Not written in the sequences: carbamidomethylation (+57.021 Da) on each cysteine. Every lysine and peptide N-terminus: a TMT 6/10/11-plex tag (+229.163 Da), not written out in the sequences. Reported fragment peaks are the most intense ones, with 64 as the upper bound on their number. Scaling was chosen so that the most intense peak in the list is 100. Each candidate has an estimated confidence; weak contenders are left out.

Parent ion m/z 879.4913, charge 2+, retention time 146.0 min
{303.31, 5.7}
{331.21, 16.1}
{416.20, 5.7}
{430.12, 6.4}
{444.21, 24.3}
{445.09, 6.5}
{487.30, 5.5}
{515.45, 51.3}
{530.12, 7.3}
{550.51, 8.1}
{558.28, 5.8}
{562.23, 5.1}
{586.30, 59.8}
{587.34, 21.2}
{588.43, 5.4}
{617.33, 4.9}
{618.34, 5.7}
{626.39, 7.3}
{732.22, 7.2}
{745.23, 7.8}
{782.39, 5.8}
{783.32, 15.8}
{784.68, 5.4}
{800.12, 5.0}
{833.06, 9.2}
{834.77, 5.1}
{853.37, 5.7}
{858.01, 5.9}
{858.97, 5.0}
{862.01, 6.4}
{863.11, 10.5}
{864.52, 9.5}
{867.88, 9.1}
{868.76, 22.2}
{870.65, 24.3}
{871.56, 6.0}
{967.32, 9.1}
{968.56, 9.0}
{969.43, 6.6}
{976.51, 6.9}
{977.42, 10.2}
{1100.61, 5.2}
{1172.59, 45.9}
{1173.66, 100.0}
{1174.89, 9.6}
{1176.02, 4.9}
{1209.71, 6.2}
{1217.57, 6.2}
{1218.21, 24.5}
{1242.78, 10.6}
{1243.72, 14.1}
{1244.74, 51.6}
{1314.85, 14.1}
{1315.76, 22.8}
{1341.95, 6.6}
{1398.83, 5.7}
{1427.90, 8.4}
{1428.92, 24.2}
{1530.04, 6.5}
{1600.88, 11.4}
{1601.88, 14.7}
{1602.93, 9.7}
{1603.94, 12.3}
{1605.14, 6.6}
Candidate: TLAAPVWMAAVGWR
Confidence: 0.99
Other candidates: none close
Mods: only the fixed ones
Elemental formula: C80[13C]4H129N20[15N]O18S
Calculated monoisotopic mass: 1756.9650 Da
Error: +1.7 ppm
Explained intensity: 36%
Stretches of unproven order: P5-V6, W7-R14
Annotated peaks:
303.31  a1
331.21  b1
416.20  a2
444.21  b2
445.09  b2 isotope
487.30  a3
515.45  b3
558.28  a4
586.30  b4
587.34  b4 isotope
782.39  b6
870.65  prec-H2O^2
976.51  y8
1172.59  y10
1243.72  y11
1314.85  y12
1427.90  y13

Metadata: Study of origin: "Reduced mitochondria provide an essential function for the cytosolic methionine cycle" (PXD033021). The sample was obtained from Paratrimastix pyriformis. Experimental condition: material: cells; tmt channels: differential centrifugation subcellular fractions (LOPIT). For digestion, trypsin was used. Fragmentation: CID; instrument: Orbitrap Fusion. Fragment m/z values are accurate only to about 0.5.